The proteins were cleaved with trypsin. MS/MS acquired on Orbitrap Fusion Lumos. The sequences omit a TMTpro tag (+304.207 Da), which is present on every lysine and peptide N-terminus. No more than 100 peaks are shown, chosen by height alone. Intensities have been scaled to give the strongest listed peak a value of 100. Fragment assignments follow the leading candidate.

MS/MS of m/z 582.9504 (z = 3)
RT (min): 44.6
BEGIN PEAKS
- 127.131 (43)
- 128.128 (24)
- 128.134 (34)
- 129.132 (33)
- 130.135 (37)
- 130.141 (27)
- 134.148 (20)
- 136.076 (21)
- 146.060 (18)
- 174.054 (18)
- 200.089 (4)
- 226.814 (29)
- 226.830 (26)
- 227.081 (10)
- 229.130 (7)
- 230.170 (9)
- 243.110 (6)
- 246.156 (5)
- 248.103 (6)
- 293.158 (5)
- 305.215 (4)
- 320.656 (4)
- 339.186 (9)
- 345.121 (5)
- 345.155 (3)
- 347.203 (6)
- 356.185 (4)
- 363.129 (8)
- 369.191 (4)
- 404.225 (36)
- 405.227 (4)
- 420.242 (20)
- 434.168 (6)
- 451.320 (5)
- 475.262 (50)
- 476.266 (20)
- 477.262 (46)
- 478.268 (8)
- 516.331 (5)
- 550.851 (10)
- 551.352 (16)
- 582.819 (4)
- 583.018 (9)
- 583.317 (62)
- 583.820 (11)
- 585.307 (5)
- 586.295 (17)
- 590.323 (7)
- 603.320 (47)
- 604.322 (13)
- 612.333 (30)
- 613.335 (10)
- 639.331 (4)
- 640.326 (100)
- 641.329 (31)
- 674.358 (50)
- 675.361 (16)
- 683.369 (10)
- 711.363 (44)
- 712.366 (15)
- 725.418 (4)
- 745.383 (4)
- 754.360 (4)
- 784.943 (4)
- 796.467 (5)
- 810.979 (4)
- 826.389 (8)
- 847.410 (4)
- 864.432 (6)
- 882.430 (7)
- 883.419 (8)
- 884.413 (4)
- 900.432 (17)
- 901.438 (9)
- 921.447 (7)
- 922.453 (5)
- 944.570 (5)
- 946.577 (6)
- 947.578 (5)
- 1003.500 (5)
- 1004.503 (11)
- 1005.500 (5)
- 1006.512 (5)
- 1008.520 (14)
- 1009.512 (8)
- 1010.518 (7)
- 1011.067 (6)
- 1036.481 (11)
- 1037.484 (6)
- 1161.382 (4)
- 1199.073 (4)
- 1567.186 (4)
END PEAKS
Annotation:
640.33 b3
674.36 y7
475.26 y5
603.32 y6
477.26 b2
711.36 b4
127.13 reporter ion
130.14 reporter ion
404.23 y4
128.13 reporter ion
129.13 reporter ion
641.33 b3 13C
612.33 a3
130.14 reporter ion
128.13 reporter ion
136.08 Imm-Y
134.15 reporter ion
476.27 y5 13C
420.24 b1
586.30 y6-NH3
675.36 y7 13C
712.37 b4 13C
604.32 y6 13C
1036.48 y10
683.37 a4
613.34 a3 13C
883.42 b6
363.13 int(DGW[Trp->Kynurenin])
478.27 b2 13C
826.39 b5
229.13 y2-NH3
921.45 y9
347.20 y3
248.10 int(GW[Trp->Kynurenin])
864.43 y8
434.17 int(ADGW[Trp->Kynurenin])
1037.48 y10 13C
293.16 y6-H2O 2+
246.16 y2
585.31 y6-H2O
922.45 y9 13C
305.22 cleaved tag
405.23 y4 13C
847.41 y8-NH3
Putative peptide: DGYADGW[Trp->Kynurenin]AQAGTAR - 90%
Theoretical neutral mass: 1745.8294 Da
Matched intensity: 68%
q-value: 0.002
Measured neutral mass: 1745.829 Da